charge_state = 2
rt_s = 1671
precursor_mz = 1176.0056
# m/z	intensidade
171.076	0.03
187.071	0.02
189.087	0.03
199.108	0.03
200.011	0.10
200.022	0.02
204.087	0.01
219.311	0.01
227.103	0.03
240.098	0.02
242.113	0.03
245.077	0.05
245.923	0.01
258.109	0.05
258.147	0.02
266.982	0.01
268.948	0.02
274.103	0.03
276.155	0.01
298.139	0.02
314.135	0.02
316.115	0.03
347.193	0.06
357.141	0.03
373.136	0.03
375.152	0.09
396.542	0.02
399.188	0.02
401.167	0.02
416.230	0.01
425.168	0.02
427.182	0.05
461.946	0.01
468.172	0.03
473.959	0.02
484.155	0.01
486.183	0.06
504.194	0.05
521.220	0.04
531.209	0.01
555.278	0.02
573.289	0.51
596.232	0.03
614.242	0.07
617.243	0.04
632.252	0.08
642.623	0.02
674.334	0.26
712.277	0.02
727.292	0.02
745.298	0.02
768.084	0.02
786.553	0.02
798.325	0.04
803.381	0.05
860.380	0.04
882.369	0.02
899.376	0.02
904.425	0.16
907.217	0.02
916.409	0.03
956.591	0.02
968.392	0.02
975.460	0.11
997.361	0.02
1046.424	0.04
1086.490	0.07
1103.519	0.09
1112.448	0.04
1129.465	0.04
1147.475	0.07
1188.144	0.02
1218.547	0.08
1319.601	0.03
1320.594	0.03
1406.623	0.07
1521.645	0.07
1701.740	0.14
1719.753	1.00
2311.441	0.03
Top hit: TSADEQPTDSTDQATETPEAEK, probability 99%
PTMs: none
Formula: C93H147N25O46
Calculated monoisotopic mass: 2349.9932 Da
Precursor error: +1.5 ppm
Explained intensity: 81%
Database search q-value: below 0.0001
Precursor neutral mass: 2349.997 Da
Peaks accounted for: 171.076 = b2-H2O, 187.071 = internal-AD, 189.087 = b2, 199.108 = internal-PT, 227.103 = internal-PE, 240.098 = internal-EQ-H2O, 242.113 = b3-H2O, 245.077 = internal-DE, 258.109 = internal-EQ, 258.147 = y2-H2O, 274.103 = internal-SAD, 276.155 = y2, 298.139 = internal-PEA, 314.135 = internal-PTD, 316.115 = internal-ADE, 347.193 = y3, 357.141 = b4-H2O, 373.136 = internal-DEQ, 375.152 = b4, 399.188 = internal-TPEA, 401.167 = internal-PTDS, 427.182 = internal-PEAE, 486.183 = b5-H2O, 504.194 = b5, 555.278 = y5-H2O, 573.289 = y5, 614.242 = b6-H2O, 617.243 = internal-PTDSTD, 632.252 = b6, 674.334 = y6, 712.277 = b7-NH3, 803.381 = y7, 860.380 = y16(2+), 904.425 = y8, 975.460 = y9, 1086.490 = y10-NH3, 1103.519 = y10, 1218.547 = y11, 1319.601 = y12, 1320.594 = y12 iso1, 1406.623 = y13, 1521.645 = y14, 1701.740 = y16-H2O, 1719.753 = y16

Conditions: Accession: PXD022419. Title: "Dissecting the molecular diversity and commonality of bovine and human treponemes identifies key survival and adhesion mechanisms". The sample: organism: Treponema phagedenis; material: cell pellet. The digesting enzyme was trypsin. For these measurements the instrument was Q Exactive.